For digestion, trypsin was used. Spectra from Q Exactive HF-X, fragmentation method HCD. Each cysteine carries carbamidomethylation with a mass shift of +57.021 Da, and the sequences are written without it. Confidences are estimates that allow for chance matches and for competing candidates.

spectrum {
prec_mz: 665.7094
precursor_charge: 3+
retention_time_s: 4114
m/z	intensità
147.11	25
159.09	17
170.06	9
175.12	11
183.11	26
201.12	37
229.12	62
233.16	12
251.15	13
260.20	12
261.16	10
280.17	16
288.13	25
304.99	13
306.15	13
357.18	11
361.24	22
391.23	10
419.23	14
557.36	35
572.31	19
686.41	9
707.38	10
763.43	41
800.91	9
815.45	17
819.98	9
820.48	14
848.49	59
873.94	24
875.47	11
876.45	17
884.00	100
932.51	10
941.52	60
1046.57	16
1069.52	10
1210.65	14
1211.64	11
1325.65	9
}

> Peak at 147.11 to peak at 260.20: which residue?
They sit 113.09 apart, and that matches leucine or isoleucine (L/I) (residue mass 113.08).

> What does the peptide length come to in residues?
It has 19 residues.

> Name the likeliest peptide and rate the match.
#1 LDAGLLRPGSTVEEPVTIK (firm, 99%)

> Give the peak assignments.
y(17)²⁺ (884.00), b(2) (229.12), y(18)²⁺ (941.52), y(16)²⁺ (848.49), y(14)²⁺ (763.43), a(2) (201.12), y(5) (557.36), y(1) (147.11), y(3) (361.24), y(7) (815.45), y(15)²⁺ 13C (820.48), y(2) (260.20), b(4) (357.18), y(18)-H2O²⁺ (932.51), y(15)²⁺ (819.98), y(6) (686.41)

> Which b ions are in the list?
b2 and b4.